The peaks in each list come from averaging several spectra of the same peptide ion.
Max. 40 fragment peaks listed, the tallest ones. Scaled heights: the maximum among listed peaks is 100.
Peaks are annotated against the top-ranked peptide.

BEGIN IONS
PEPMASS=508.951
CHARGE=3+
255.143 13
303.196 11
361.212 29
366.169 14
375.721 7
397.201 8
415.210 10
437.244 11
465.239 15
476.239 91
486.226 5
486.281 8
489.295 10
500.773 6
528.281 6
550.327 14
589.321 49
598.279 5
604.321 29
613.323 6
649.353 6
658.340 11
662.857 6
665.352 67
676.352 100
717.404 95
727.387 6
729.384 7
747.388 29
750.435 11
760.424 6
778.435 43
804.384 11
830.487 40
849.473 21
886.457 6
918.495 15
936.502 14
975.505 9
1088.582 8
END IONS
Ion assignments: y3 at 361.212; y4 at 476.239; y5 at 589.321; y6 at 676.352; y7 at 747.388; y9 at 975.505; y10 at 1088.582; y11(2+) at 613.323; y12(2+) at 662.857; b4 at 437.244; b5 at 550.327; b6 at 665.352; b7 at 778.435; b8 at 849.473; b9 at 936.502; y6-H2O at 658.340; y7-H2O at 729.384; y11-H2O(2+) at 604.321; b7-H2O at 760.424; b9-H2O at 918.495; a7 at 750.435; internal HLD at 366.169; internal LDSV at 415.210; internal VHLD at 465.239
Best candidate: TVVHLDLASLDSVR
Posterior probability: 99%
Other possibilities: none in contention
Modifications: none
Theoretical neutral mass: 1523.8308 Da
Share of listed intensity explained: 72%
Backbone bonds with an ion: 10 of 13
Residues the ladder does not order: T1-V2, S12-R14

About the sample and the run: The origin of the sample is Zea mays. Fragmented by CID.